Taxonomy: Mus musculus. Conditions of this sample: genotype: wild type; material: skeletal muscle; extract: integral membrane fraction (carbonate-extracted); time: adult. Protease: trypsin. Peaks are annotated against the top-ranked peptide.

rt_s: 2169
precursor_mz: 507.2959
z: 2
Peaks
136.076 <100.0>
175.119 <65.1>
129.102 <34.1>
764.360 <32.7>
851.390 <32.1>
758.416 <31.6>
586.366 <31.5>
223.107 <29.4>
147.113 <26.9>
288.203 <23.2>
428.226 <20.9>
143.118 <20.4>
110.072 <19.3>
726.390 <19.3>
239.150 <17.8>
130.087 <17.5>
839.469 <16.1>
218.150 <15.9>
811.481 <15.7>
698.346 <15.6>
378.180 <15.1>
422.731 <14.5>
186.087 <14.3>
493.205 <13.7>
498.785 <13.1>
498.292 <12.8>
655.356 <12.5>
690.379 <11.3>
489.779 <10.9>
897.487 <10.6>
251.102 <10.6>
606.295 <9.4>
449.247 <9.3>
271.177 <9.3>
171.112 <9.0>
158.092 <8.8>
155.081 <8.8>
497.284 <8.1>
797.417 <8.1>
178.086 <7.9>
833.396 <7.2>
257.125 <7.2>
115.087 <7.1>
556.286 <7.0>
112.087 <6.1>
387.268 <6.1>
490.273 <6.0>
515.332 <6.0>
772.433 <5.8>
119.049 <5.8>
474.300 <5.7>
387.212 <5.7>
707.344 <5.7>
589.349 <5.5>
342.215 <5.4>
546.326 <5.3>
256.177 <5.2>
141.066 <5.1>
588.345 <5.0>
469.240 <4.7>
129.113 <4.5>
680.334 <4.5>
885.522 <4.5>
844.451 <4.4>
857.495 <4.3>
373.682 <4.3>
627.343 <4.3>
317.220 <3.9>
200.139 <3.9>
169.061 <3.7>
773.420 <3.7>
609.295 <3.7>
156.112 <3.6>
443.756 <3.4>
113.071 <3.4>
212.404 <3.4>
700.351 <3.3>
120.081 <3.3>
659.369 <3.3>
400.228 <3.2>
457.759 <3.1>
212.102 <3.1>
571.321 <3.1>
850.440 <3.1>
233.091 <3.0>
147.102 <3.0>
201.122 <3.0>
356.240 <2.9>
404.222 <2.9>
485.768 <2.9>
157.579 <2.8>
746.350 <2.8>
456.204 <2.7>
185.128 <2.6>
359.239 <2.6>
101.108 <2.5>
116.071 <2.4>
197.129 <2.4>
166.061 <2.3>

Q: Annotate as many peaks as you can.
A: 112.087 -> imm. R-NH3, 129.113 -> imm. R, 158.092 -> y1-NH3, 175.119 -> y1, 239.150 -> b2-NH3, 256.177 -> b2, 271.177 -> y2-NH3, 288.203 -> y2, 342.215 -> y3-NH3, 359.239 -> y3, 400.228 -> a4, 428.226 -> b4, 449.247 -> y9-NH3(2+), 457.759 -> y9(2+), 498.292 -> p-H2O(2+), 498.785 -> p-NH3(2+), 515.332 -> y5, 556.286 -> b6, 586.366 -> y6, 655.356 -> b7, 726.390 -> b8, 758.416 -> y8, 811.481 -> a9, 839.469 -> b9, 897.487 -> y9-NH3

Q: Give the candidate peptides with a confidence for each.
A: VRGDAGVALR (secure)
Looks chimeric with: YSGTLDC[+57.0215]AK/2 at m/z 507.73, with 147.113 -> y1, 218.150 -> y2, 251.102 -> b2, 378.180 -> y3, 493.205 -> y4, 606.295 -> y5, 707.344 -> y6, 764.360 -> y7, 851.390 -> y8